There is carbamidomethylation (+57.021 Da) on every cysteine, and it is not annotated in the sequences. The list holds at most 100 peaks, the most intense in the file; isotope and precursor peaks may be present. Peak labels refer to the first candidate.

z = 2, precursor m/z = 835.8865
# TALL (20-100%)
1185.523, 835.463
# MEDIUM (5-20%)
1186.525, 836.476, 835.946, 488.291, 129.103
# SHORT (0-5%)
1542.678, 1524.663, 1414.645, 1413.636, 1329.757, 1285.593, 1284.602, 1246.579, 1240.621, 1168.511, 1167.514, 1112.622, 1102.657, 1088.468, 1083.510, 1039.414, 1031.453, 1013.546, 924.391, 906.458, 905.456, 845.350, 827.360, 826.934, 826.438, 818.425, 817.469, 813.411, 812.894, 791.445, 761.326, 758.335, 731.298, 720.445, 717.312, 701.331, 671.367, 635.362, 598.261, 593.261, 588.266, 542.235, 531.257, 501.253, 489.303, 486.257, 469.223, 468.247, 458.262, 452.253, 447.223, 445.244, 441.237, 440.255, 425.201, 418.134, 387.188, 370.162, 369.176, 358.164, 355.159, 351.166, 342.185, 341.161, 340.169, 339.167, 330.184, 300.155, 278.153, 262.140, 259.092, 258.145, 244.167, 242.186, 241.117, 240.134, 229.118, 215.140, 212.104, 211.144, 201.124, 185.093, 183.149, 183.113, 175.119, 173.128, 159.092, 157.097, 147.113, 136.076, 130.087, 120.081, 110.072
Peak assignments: y1 +K at 147.113 | y2 +D at 262.140 | y3 +Y at 425.201 | y4 +Y at 588.266 | y5 +E at 717.312 | y7 +WQ at 1031.453 | y8 +G at 1088.468 | y9 +P at 1185.523 | y9(2+) at 593.261 | y10 +V at 1284.602 | y11 +E at 1413.636 | y12 +E at 1542.678 | b2 +KE at 258.145 | b3 +E at 387.188 | b4 +V at 486.257 | b9 at 1083.510 | b10 +Y at 1246.579 | b12 +YD at 1524.663 | y1-H2O at 129.103 | y1-NH3 at 130.087 | y9-H2O at 1167.514 | b2-H2O at 240.134 | b2-NH3 at 241.117 | b3-H2O at 369.176 | b3-NH3 at 370.162 | b4-H2O at 468.247 | a4 at 458.262 | int(EV-CO) at 201.124 | int(EV) at 229.118 | int(EE) at 259.092 | int(PGW) at 341.161 | int(EEV) at 358.164 | int(PGWQ) at 469.223 | int(PGWQE) at 598.261 | int(PGWQEY) at 761.326 | immonium Y at 136.076 | immonium W at 159.092 | y9-H2O+i at 1168.511 | y9+i at 1186.525 | y11+i at 1414.645
Proposed sequence: KEEVPGWQEYYDK
Probability correct: 99%
Modified residues: none
Molecular formula: C77H107N17O25
Theoretical neutral mass: 1669.7624 Da
Precursor mass error: -2.4 ppm
Intensity explained: 31%
Protein: Elongation factor 2 (EFT1, P32324)
Residues: 829-841
Taxon: Saccharomyces cerevisiae
Observed mass: 1669.758 Da
Peptide ends: one end was not made by the enzyme
Order not fixed by the main ion series: W7-Q8

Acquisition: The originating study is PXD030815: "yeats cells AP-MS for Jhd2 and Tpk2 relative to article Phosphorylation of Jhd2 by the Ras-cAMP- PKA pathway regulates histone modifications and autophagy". Organism(s): Saccharomyces cerevisiae. Experimental condition: material: affinity-purified protein complexes from cell lysate; medium: YPD rich medium; time: grown to OD600 1.0; extract: anti-FLAG or IgG bead affinity purification, on-bead trypsin digest. Digestion enzyme: trypsin. Which instrument and fragmentation? Q Exactive HF and HCD.